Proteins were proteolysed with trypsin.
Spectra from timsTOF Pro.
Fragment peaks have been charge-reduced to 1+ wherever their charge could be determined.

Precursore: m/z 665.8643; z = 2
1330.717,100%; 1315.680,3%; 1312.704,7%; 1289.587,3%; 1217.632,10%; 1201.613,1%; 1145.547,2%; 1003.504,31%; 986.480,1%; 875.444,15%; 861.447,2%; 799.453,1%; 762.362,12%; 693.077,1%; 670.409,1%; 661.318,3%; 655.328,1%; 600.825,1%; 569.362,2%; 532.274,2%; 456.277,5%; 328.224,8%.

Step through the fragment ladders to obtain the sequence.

The precursor appears at m/z 665.8643 with charge 2+; its neutral mass is 1329.714 Da.

The y ladder begins at 19.018 (water plus a proton) and is read from the C-terminus:
y ion 532.274: +513.256 = an unread stretch
y ion 661.318: +129.044 = E
y ion 762.362: +101.044 = T
y ion 875.444: +113.082 = L/I
y ion 1003.504: +128.060 = Q
y ion 1217.632: +214.128 = a gap consistent with L/I + T
Subtract the last y ion from the whole peptide (MH+): 113.09 = L/I

b ions read from the N-terminal end; the starting point is a proton (1.007):
b ion 328.224: +327.217 = an unread stretch
b ion 456.277: +128.053 = Q
b ion 569.362: +113.085 = L/I
b ion 670.409: +101.047 = T
b ion 799.453: +129.044 = E
From: last b ion; to: whole peptide (MH+ - H2O); difference: 513.26 = an unread stretch

What the steps support is L<gap 214.128>QLTE<gap 513.256>; they leave the rest open. L is written for L/I.

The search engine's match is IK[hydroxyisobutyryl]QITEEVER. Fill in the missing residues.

214.128 Da is K[hydroxyisobutyryl], whose residues add up to 214.132.
513.256 Da is EVER, whose residues add up to 513.255.
Whole peptide: calculated 1329.714 Da, measured 1329.714.

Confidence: 90%
Identified fragments: p at 1330.717; y8 at 1003.504; y7 at 875.444; y6 at 762.362; y9 at 1217.632; b2 at 328.224; b3 at 456.277; y5 at 661.318; b4 at 569.362; y4 at 532.274; b6 at 799.453; y8-NH3 at 986.480; b5 at 670.409